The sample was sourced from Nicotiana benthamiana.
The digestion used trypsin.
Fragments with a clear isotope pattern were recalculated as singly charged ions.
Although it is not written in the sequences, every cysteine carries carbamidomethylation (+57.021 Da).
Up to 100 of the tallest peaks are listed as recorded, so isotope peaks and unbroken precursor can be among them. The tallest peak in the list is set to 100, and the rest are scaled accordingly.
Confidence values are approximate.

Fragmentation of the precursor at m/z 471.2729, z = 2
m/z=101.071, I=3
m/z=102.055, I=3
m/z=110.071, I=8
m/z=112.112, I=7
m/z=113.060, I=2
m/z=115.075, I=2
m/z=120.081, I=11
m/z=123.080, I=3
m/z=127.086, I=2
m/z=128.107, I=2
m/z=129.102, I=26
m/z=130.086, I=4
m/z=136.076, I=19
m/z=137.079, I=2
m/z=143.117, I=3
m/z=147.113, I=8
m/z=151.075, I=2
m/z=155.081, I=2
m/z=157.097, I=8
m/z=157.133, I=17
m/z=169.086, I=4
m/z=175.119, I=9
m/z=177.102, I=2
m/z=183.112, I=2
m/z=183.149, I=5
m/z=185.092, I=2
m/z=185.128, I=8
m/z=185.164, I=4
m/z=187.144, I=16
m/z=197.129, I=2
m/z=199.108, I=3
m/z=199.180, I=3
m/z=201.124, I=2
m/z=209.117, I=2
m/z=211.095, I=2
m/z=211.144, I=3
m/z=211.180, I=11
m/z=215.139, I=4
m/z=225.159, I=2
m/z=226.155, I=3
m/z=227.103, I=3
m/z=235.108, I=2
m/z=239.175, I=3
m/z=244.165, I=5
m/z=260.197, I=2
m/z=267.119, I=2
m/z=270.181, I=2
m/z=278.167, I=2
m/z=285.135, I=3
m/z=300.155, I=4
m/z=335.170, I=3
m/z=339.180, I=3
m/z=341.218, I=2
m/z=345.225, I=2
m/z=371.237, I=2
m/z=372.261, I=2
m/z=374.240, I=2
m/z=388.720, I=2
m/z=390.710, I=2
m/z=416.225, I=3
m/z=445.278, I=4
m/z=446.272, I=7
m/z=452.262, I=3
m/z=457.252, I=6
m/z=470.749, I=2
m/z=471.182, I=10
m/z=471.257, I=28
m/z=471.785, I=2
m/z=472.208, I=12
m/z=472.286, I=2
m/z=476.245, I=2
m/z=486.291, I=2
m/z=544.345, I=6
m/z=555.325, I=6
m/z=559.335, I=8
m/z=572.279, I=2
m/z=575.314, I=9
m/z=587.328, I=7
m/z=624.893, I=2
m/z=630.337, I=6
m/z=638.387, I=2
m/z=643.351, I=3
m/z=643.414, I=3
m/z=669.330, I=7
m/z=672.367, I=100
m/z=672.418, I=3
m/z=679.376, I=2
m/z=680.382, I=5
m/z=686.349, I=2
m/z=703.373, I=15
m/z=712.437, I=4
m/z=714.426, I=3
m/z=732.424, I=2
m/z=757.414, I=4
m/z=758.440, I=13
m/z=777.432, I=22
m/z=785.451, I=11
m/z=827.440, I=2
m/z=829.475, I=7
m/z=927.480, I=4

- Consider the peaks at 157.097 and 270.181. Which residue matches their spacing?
  Between the peaks lies a gap of 113.084, matching leucine or isoleucine (L/I), for which the residue mass is 113.084.

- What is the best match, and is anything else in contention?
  {"GVLPETLGR": "99%"}

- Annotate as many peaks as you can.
  672.367	y6
129.102	a2
785.451	y7
175.119	y1
575.314	y5
157.097	b2
446.272	y4
102.055	imm(E)
270.181	b3
345.225	y3

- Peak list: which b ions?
  b2 and b3.